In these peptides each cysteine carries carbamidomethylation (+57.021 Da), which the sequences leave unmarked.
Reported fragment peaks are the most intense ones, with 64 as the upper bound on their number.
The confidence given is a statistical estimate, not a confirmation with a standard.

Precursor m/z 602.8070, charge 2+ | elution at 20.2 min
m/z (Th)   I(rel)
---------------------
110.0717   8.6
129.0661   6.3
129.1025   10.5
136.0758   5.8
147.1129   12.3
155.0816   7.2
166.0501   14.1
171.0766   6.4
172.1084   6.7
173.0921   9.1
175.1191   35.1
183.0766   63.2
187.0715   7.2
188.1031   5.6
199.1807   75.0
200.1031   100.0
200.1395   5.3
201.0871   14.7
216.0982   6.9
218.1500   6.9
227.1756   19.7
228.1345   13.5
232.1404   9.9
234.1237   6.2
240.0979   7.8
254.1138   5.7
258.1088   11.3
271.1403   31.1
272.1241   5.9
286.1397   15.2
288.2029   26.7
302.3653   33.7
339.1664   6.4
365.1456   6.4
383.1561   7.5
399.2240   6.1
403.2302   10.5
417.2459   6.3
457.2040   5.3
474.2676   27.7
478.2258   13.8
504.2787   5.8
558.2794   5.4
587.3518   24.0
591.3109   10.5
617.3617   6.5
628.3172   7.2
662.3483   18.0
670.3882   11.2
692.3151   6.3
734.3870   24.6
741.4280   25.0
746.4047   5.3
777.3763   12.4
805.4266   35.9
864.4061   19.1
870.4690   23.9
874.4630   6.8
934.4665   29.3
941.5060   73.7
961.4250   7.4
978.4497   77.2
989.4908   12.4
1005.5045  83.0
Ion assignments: 200.1031 = b2, 1005.5045 = y9, 941.5060 = y9-CH4SO, 183.0766 = b2-NH3, 805.4266 = y7, 175.1191 = y1, 271.1403 = b3, 934.4665 = y8, 474.2676 = y4, 288.2029 = y2, 741.4280 = y7-CH4SO, 734.3870 = y6, 587.3518 = y5, 870.4690 = y8-CH4SO, 201.0871 = int. AE, 670.3882 = y6-CH4SO, 173.0921 = int. AE-CO, 383.1561 = b4-NH3, 187.0715 = int. GE, 172.1084 = a2, 417.2459 = y3, 272.1241 = int. AEA, 254.1138 = b3-NH3, 558.2794 = y10-H2O^2
Possible peptides:
1. AQAEAM(+15.99)LGEIR - 0.99
Elemental formula: C49H85N15O18S
Calculated mass: 1203.5918 Da
Explained intensity: 56%
Neutral mass: 1203.599 Da
Residues whose order the peaks leave open: A1-Q2
Apparently also in the isolation window: LINSDALSTDR (2+, m/z 602.81): 227.1756 = b2, 478.2258 = y4, 591.3109 = y5, 662.3483 = y6, 777.3763 = y7, 864.4061 = y8, 978.4497 = y9

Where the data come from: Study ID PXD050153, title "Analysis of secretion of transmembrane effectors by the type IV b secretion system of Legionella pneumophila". The sample was sourced from Legionella pneumophila. Protease used: trypsin. Spectra were acquired by HCD fragmentation; the instrument was Q Exactive.